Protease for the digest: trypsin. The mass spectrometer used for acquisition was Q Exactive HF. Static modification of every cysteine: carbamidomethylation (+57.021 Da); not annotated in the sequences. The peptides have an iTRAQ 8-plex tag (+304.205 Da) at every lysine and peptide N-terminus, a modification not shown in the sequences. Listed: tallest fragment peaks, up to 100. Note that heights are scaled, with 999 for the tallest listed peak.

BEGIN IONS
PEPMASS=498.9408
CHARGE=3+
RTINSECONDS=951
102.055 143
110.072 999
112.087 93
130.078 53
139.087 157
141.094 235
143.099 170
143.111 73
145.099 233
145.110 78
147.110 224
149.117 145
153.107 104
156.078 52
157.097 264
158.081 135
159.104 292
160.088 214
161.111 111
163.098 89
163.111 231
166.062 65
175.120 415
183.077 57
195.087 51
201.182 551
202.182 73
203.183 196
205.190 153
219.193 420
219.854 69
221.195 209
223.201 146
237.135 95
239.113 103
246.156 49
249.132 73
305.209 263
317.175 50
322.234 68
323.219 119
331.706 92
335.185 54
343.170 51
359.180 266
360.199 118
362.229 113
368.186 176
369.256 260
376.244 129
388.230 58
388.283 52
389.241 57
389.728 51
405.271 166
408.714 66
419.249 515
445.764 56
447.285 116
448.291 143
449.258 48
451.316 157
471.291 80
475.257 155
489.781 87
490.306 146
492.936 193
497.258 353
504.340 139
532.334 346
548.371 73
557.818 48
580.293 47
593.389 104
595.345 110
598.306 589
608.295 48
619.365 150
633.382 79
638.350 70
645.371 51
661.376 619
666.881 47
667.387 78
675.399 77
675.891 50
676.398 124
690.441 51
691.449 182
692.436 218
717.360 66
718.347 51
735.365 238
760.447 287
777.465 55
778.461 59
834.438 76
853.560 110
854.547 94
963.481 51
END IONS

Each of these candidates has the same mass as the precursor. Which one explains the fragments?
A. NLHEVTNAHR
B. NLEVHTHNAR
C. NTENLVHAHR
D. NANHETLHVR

Choice B (NLEVHTHNAR). Ion types: b and y; matched: 8 for A, 14 for B, 2 for C and 2 for D.

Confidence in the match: 99%
Fragment matches: 175.12 y1 | 246.16 y2 | 360.20 y3 | 497.26 y4 | 249.13 y4++ | 598.31 y5 | 735.37 y6 | 368.19 y6++ | 834.44 y7 | 963.48 y8 | 532.33 b2 | 661.38 b3 | 760.45 b4 | 449.26 b5++ | 343.17 y3-NH3 | 580.29 y5-H2O | 717.36 y6-H2O | 359.18 y6-H2O++ | 408.71 y7-H2O++ | 504.34 a2 | 633.38 a3 | 492.94 precursor-H2O+++ | 102.06 imm(E) | 110.07 imm(H) | 112.09 imm(R-NH3)